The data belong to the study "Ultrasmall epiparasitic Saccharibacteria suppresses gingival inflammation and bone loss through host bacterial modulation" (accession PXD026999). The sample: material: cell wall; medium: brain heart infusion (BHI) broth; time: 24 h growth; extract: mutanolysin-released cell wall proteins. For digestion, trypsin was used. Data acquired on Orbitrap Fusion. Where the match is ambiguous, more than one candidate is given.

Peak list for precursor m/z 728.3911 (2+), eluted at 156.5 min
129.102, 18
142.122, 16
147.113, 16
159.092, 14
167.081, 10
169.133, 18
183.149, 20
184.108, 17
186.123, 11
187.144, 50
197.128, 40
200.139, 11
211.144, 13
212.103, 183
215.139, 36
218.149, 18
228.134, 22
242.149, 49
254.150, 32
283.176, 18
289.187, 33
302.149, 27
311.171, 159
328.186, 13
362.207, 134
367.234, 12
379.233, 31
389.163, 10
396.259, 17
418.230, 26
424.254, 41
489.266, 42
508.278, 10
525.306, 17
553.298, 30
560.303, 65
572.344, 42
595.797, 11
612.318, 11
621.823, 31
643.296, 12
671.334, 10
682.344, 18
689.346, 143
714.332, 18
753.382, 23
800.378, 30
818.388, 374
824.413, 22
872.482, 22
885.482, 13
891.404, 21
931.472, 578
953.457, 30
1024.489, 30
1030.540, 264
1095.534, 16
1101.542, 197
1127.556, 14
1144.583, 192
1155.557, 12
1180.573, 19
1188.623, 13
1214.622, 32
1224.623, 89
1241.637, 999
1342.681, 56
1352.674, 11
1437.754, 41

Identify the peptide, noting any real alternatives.
LTPNVLEEAAEAAK
Match confidence: 99%

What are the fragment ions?
129.102 (y1-H2O), 147.113 (y1), 184.108 (int. PN-CO), 187.144 (a2), 197.128 (b2-H2O), 200.139 (y2-H2O), 212.103 (int. PN), 215.139 (b2), 218.149 (y2), 289.187 (y3), 311.171 (int. PNV), 418.230 (y4), 424.254 (int. PNVL), 489.266 (y5), 508.278 (b5-NH3), 525.306 (b5), 553.298 (int. PNVLE), 560.303 (y6), 612.318 (y12-H2O 2+), 671.334 (y7-H2O), 682.344 (int. PNVLEE), 689.346 (y7), 800.378 (y8-H2O), 818.388 (y8), 931.472 (y9), 1030.540 (y10), 1127.556 (y11-NH3), 1144.583 (y11), 1241.637 (y12), 1342.681 (y13)

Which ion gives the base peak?
The peak at m/z 1241.637 is assigned to y12, which represents the last 12 residues (PNVLEEAAEAAK), charge 1+.